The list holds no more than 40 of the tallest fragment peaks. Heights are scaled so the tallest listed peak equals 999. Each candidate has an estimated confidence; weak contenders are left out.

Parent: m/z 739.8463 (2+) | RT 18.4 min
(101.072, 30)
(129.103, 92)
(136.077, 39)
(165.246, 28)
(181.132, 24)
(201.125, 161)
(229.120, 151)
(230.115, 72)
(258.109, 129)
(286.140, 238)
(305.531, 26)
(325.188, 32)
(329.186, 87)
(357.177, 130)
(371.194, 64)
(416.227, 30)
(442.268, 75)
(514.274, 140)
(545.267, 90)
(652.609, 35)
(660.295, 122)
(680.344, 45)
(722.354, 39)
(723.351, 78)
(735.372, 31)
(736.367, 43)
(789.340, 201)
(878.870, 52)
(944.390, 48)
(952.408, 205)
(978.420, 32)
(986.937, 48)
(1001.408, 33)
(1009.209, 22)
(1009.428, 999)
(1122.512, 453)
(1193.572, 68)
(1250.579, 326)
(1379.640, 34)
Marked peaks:
416.227	y4
545.267	y5 +E
660.295	y6 +D
789.340	y7 +E
952.408	y8 +Y
1009.428	y9 +G
1122.512	y10 +L
1250.579	y12 +GA
229.120	b2 +VE
286.140	b3 +G
357.177	b4 +A
201.125	a2
329.186	a4
258.109	int EGA
371.194	int EGAL
136.077	immonium Y
ID: VEGALGYEDESGPR 99%
Modified residues: none
Formula: C62H95N17O25
Calculated mass: 1477.6685 Da
Matched intensity: 75%
Cleavages seen: 9 of 13
Precursor neutral mass: 1477.678 Da
Order not fixed by the main ion series: V1-E2, S11-R14

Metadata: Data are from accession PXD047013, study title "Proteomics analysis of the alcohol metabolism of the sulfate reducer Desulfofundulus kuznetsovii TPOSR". Sample source (organism): Desulfofundulus sp. TPOSR. The sample: strain: TPOSR (DSM 110707); genome: GCF_011393055.1; material: cells; treatment: methanol (20 mM) as electron donor; time: mid-exponential phase. Proteolysis was carried out with trypsin. Acquired on Orbitrap Exploris 480 with HCD.